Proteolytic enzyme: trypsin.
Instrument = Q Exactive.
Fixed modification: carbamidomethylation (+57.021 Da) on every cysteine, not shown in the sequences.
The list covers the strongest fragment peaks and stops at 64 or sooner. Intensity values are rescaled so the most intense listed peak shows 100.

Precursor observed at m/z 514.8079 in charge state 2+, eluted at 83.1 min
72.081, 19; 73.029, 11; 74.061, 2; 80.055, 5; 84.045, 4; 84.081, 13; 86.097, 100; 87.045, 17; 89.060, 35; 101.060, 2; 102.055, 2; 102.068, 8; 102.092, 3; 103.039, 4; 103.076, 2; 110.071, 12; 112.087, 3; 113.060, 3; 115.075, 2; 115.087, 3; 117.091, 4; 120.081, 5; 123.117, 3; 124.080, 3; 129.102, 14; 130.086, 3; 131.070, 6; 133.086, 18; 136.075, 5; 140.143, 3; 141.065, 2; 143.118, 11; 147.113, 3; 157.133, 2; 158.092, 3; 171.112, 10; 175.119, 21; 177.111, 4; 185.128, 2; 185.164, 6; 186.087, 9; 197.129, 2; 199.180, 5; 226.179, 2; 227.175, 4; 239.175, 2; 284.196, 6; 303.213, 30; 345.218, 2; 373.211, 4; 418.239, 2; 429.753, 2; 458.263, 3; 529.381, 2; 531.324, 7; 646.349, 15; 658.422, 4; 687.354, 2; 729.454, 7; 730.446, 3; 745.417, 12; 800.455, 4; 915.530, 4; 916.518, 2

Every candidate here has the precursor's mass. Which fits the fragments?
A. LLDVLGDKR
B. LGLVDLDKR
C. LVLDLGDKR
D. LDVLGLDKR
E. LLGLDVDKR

The answer is B. Matches among the b and y ions: 6 for A, 12 for B, 5 for C, 6 for D and 9 for E.

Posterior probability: 99%
Assignments: y1 +R at 175.119, y2 +K at 303.213, y3 +D at 418.239, y4 +L at 531.324, y5 +D at 646.349, y6 +V at 745.417, y6(2+) at 373.211, y7(2+) +L at 429.753, y8 +G at 915.530, y8(2+) at 458.263, b2 +LG at 171.112, b3 +L at 284.196, y1-NH3 at 158.092, a2 at 143.118, immonium V at 72.081, immonium K-NH3 at 84.081, immonium L/I at 86.097, immonium R-NH3 at 112.087